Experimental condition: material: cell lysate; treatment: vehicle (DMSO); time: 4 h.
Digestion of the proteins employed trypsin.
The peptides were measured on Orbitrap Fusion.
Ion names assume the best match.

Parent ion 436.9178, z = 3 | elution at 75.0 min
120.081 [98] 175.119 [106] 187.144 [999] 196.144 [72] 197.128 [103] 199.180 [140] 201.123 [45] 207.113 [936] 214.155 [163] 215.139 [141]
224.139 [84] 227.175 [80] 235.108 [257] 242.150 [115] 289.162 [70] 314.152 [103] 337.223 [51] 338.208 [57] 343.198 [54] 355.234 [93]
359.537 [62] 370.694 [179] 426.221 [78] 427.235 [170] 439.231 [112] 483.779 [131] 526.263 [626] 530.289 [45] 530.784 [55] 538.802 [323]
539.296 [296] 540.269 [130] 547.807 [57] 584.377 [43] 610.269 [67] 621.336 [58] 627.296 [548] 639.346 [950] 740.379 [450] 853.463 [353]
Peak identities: y1 at 175.119 | a2 at 187.144 | b2-H2O at 197.128 | internal LL-CO at 199.180 | internal LS at 201.123 | internal LQ-CO at 214.155 | b2 at 215.139 | internal LL at 227.175 | internal LQ at 242.150 | y2 at 289.162 | y5^2 at 314.152 | b3 at 343.198 | internal LQL at 355.234 | y6^2 at 370.694 | y3 at 426.221 | y7^2 at 427.235 | y8^2 at 483.779 | y9-H2O^2 at 538.802 | y9-NH3^2 at 539.296 | y4 at 540.269 | y9^2 at 547.807 | y5-NH3 at 610.269 | y5 at 627.296 | y6 at 740.379 | y7 at 853.463
Peptide: TLQLLLSNHNR - very strong, 99%
PTMs: none
Molecular formula: C56H97N19O17
Calculated mass: 1307.7310 Da
Precursor error: +0.4 ppm
Explained intensity: 59%
Backbone bonds with an ion: 9 of 10
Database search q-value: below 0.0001